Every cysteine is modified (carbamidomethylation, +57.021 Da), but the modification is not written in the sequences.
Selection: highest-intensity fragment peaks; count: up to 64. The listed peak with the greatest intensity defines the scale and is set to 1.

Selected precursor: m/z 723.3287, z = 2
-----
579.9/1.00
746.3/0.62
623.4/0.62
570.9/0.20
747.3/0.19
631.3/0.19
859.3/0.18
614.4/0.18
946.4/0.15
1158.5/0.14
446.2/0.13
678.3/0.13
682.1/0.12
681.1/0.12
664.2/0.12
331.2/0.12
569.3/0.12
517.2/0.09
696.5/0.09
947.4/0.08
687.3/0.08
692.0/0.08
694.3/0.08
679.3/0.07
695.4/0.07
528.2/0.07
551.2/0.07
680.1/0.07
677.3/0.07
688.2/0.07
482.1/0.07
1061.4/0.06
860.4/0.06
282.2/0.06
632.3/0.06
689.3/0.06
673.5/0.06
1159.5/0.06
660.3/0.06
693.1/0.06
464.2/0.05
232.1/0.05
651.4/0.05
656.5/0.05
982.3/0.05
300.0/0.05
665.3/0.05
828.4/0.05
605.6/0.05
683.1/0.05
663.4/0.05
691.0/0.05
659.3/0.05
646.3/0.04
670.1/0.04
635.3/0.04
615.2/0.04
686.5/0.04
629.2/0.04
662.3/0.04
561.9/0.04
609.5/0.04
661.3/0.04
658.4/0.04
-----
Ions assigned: 579.9 y11++, 746.3 y7, 623.4 y12++, 570.9 y11-H2O++, 747.3 y7 iso1, 631.3 y6, 859.3 y8, 614.4 y12-H2O++, 946.4 y9, 1158.5 y11, 446.2 y4, 331.2 y3, 569.3 b6-H2O, 517.2 y5, 947.4 y9 iso1, 482.1 b5-H2O, 1061.4 y10, 860.4 y8 iso1, 632.3 y6 iso1, 1159.5 y11 iso1, 232.1 y2, 982.3 b10-H2O
Possible sequences:
#1 EASPDSIDNADVGR 99%
PTMs: none | Theoretical neutral mass: 1444.6430 Da | Intensity explained: 63% | Residues whose order the peaks leave open: E1-A2, G13-R14

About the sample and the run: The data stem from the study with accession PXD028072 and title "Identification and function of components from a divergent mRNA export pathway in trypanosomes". Material from Trypanosoma cruzi Dm28c was analysed. Conditions of this sample: strain: Dm28c; treatment: pull-down bait TcSub2. Digest: trypsin. Acquisition was done on LTQ Orbitrap XL ETD. Low-resolution MS/MS; allow 0.5 m/z on fragment masses.